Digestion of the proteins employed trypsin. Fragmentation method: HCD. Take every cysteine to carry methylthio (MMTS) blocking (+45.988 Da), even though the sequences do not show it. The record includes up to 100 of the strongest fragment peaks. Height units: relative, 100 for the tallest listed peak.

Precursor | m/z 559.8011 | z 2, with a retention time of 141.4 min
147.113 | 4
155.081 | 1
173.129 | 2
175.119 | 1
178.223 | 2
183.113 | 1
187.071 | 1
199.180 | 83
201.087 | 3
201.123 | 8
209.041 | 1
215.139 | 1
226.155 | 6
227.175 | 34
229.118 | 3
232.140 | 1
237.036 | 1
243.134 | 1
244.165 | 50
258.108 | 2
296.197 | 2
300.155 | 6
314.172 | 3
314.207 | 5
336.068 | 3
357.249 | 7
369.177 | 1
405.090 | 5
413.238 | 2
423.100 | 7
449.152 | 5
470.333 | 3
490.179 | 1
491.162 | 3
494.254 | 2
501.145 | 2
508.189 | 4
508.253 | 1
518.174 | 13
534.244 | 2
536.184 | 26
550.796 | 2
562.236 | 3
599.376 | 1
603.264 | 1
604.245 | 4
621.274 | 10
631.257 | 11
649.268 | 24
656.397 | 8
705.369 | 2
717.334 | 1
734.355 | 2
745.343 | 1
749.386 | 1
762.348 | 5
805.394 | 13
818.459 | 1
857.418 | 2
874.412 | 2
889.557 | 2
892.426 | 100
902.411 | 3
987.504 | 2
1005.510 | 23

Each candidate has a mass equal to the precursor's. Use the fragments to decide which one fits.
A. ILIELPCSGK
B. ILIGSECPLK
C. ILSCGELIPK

Select C (ILSCGELIPK). Tally of matched b and y ions: 4 for A, 6 for B and 13 for C.

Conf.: firm, 99%
Fragment matches: 147.113 y(1), 244.165 y(2), 357.249 y(3), 470.333 y(4), 599.376 y(5), 656.397 y(6), 805.394 y(7), 892.426 y(8), 1005.510 y(9), 227.175 b(2), 314.207 b(3), 649.268 b(6), 762.348 b(7), 226.155 y(2)-H2O, 874.412 y(8)-H2O, 987.504 y(9)-H2O, 494.254 y(9)-H2O^2, 296.197 b(3)-H2O, 631.257 b(6)-H2O, 857.418 b(8)-H2O, 199.180 a(2), 621.274 a(6), 734.355 a(7), 550.796 parent-H2O^2, 173.129 internal-LS-CO, 183.113 internal-LS-H2O, 187.071 internal-GE, 201.123 internal-LS, 209.041 internal-SC-CO, 215.139 internal-EL-CO, 237.036 internal-SC, 243.134 internal-EL, 300.155 internal-GEL, 336.068 internal-CGE, 413.238 internal-GELI, 423.100 internal-SCGE, 449.152 internal-CGEL